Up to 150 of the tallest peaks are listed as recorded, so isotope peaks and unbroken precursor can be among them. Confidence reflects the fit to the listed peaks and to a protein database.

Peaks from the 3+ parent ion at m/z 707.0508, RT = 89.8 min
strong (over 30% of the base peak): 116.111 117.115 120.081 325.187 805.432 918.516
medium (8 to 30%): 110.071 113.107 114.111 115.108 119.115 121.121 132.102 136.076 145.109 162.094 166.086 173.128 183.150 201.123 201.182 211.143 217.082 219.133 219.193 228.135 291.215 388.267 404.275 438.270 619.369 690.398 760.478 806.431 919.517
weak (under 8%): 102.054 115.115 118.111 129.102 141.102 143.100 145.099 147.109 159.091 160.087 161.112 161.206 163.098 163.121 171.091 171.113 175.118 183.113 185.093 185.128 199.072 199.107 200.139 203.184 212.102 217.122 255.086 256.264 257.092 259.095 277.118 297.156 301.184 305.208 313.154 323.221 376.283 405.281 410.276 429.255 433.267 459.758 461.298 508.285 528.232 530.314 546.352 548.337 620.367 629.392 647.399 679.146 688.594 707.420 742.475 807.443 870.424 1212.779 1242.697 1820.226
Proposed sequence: [+304.2054]-VGSAADIPINISETDLSL
Conf.: 99%
Lower-ranked matches: none in contention
Modified residues: an iTRAQ 8-plex tag on the N-terminus
Chemical formula: C85[13C]7H155N22[15N]O33
Error: -2.7 ppm
Protein: Filamin-A (FLNA, P21333)
Taxon: Homo sapiens
Observed mass: 2118.131 Da
Termini: one end was not made by the enzyme
Fragment annotation:
m/z 805.432: b6
m/z 325.187: int(PIN)
m/z 918.516: b7
m/z 117.115: reporter ion
m/z 116.111: reporter ion
m/z 219.133: y2
m/z 806.431: b6 13C
m/z 114.111: reporter ion
m/z 115.108: reporter ion
m/z 404.275: b1
m/z 132.102: y1
m/z 113.107: reporter ion
m/z 121.121: reporter ion
m/z 619.369: b4
m/z 119.115: reporter ion
m/z 919.517: b7 13C
m/z 201.123: y2-H2O
m/z 690.398: b5
m/z 438.270: int(IPIN)
m/z 620.367: b4 13C
m/z 548.337: b3
m/z 118.111: reporter ion
m/z 115.115: reporter ion
m/z 405.281: b1 13C
m/z 1242.697: b10
m/z 461.298: b2
m/z 530.314: b3-H2O
m/z 102.054: imm. E
m/z 376.283: a1

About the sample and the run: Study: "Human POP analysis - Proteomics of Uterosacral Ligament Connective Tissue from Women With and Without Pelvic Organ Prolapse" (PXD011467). The specimen is from Homo sapiens. Experimental condition: material: uterosacral ligament connective tissue. Proteolysis was carried out with trypsin. Source instrument: Q Exactive.